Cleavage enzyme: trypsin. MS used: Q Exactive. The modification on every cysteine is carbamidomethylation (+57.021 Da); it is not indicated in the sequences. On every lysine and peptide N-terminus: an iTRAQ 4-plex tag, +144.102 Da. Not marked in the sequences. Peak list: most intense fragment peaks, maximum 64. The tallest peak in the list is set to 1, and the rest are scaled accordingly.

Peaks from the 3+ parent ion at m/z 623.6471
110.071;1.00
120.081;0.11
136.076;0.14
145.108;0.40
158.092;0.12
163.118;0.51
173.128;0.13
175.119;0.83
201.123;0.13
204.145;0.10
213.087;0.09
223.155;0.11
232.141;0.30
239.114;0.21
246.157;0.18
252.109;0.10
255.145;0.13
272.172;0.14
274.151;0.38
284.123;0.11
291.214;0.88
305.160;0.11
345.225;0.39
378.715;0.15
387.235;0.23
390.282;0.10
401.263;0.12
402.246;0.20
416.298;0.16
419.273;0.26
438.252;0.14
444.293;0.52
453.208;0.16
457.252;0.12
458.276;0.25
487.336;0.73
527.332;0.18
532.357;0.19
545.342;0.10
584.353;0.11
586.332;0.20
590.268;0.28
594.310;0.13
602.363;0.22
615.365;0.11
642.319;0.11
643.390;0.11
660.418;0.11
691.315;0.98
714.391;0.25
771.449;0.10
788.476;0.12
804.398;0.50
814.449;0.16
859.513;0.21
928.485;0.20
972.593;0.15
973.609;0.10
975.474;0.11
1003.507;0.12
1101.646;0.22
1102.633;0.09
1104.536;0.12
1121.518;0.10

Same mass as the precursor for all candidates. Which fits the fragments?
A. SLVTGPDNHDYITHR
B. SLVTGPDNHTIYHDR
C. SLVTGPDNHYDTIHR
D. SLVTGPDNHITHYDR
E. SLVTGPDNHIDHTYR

The answer is D.

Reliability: secure
Ions assigned:
ion	m/z
immonium H	110.071
immonium Y	136.076
cleaved tag	145.108
y1-NH3	158.092
int VT-CO	173.128
y1	175.119
int VT	201.123
a1	204.145
int PD	213.087
b1	232.141
int TH	239.114
int NH	252.109
b2	345.225
a3	416.298
b3	444.293
y3	453.208
b4-H2O	527.332
b4	545.342
b5-H2O	584.353
y4	590.268
b5	602.363
y5	691.315
y6	804.398
b7	814.449
b8	928.485